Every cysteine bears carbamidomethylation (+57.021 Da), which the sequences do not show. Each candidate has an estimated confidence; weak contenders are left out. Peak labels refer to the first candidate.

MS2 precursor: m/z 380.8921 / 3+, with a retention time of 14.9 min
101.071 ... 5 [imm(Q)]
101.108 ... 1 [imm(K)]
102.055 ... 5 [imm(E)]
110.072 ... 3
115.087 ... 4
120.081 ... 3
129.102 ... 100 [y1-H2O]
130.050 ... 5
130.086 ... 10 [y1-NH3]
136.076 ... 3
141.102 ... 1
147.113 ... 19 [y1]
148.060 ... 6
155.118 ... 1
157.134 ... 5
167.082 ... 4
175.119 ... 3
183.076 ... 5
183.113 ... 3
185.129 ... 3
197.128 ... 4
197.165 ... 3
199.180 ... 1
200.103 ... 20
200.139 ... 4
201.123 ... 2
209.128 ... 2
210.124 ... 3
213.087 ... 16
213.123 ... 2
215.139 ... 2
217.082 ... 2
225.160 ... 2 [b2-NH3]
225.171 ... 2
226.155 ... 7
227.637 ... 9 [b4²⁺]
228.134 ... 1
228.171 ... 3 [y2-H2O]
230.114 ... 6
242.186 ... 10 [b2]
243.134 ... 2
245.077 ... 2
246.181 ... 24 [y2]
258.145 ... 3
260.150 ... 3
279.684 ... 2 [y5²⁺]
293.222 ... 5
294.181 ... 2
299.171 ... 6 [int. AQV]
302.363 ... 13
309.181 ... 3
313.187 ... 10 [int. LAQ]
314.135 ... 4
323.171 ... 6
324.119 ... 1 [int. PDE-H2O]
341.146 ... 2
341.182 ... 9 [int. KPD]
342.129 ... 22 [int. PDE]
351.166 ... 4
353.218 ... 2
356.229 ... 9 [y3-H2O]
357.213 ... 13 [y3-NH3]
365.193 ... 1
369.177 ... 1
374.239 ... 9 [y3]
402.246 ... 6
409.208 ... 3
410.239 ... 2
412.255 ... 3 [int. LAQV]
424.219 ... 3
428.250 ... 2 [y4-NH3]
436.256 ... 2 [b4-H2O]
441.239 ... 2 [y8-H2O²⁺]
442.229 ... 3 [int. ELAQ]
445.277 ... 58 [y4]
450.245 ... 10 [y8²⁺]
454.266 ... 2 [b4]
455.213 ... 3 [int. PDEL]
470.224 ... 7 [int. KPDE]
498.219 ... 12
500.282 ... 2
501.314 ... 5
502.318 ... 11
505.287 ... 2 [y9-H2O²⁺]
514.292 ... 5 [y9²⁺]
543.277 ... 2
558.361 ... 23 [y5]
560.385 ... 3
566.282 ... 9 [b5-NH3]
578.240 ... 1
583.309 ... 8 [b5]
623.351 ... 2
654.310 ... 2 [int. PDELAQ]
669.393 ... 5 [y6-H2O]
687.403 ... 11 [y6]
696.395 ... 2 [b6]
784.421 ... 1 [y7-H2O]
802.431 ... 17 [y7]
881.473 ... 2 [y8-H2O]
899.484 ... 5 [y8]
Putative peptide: LKPDELAQVK
Certainty: 99%
Modified residues: none; Theoretical neutral mass: 1139.6550 Da; Intensity explained: 66%; Cleavages seen: 9 of 9; Peptide ends: one end was not made by the enzyme; Residues the ladder does not order: none

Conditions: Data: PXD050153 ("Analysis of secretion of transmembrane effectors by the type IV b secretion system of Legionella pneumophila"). Taxonomy: Legionella pneumophila. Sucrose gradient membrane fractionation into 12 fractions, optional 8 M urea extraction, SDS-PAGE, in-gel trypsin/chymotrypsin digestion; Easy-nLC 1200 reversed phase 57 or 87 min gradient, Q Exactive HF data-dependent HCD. Proteins were proteolysed with trypsin. The technique used to fragment the peptides was HCD.